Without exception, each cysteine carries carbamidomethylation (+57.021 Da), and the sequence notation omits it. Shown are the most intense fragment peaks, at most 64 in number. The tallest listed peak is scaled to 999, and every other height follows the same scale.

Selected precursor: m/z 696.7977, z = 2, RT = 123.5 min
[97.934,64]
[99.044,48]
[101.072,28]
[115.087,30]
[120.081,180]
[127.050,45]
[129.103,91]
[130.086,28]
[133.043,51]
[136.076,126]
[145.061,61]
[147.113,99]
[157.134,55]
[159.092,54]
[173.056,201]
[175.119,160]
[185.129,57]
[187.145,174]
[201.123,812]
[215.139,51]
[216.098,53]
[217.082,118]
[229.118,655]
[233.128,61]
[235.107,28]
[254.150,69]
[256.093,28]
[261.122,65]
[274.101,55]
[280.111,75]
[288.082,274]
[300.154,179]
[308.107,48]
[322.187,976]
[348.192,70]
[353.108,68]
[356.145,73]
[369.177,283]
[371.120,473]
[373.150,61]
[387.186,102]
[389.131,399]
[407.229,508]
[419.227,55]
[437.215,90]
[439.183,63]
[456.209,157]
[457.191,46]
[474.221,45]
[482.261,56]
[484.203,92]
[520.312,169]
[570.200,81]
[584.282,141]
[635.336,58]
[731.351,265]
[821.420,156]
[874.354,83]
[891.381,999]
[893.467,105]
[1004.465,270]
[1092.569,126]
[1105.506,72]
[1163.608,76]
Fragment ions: 175.119 -> y1 +R; 322.187 -> y2 +F; 437.215 -> y3 +D; 584.282 -> y4 +F; 731.351 -> y5 +F; 891.381 -> y6 +C; 1004.465 -> y7 +I; 1105.506 -> y8 +T; 173.056 -> b2 +DG; 288.082 -> b3 +D; 389.131 -> b4 +T; 874.354 -> y6-NH3; 371.120 -> b4-H2O; 484.203 -> b5-H2O; 145.061 -> a2; 187.145 -> TI-CO internal; 215.139 -> TI internal; 217.082 -> DT internal; 256.093 -> GDT-H2O internal; 274.101 -> GDT internal; 280.111 -> CF-CO internal; 308.107 -> CF internal; 387.186 -> GDTI internal; 570.200 -> CFFD internal; 120.081 -> imm(F); 133.043 -> imm(C(cam))
What it could be:
#1 DGDTICFFDFR [99%]
Modified residues: only the fixed ones
Chemical formula: C62H85N15O20S
Calculated mass: 1391.5816 Da
Matched intensity: 53%
Bond coverage: 9 of 10
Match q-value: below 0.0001
Precursor neutral mass: 1391.581 Da

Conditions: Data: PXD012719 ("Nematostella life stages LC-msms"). Organism(s): Nematostella vectensis. Proteins were cut into peptides with trypsin. For these measurements the instrument was Q Exactive and fragmentation was done by HCD.